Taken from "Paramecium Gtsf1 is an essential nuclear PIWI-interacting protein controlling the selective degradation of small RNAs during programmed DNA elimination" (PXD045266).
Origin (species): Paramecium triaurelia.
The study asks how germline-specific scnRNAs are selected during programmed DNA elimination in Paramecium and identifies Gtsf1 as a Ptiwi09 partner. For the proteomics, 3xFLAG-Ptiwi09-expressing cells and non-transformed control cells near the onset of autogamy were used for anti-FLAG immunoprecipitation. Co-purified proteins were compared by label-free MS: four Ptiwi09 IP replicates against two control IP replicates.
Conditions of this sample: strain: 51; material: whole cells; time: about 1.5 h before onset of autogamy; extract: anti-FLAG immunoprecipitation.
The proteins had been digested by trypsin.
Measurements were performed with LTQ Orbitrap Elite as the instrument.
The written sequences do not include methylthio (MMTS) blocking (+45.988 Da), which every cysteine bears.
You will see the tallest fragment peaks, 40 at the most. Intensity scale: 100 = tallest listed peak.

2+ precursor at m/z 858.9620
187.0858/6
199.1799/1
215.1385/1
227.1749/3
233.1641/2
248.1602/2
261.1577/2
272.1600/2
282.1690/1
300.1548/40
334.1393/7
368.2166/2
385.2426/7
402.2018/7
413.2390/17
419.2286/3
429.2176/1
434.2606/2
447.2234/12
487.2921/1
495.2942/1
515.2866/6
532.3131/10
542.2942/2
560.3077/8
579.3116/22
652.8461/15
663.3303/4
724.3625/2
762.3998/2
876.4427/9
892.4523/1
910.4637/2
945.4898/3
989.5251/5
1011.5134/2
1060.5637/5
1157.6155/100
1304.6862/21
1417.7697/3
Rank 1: GELLFPAINVNDSVTK - 0.99
Modified residues: none; Elemental formula: C77H125N19O25; Precursor mass error: +0.0 ppm; Explained intensity: 83%; Precursor neutral mass: 1715.909 Da; Residues whose order the peaks leave open: G1-L3, N11-D12, S13-V14, T15-K16
Peak identities: 199.18: int LL-CO, 227.17: int LL, 233.16: int LF-CO, 248.16: y2, 261.16: int LF, 272.16: a3, 300.15: b3, 385.24: a4, 413.24: b4, 434.26: y4, 495.29: int PAINV, 532.31: a5, 542.29: b5-H2O, 560.31: b5, 579.31: y11 2+, 652.85: y12 2+, 663.33: y6, 762.40: y7, 876.44: y8, 989.53: y9, 1060.56: y10, 1157.62: y11, 1304.69: y12, 1417.77: y13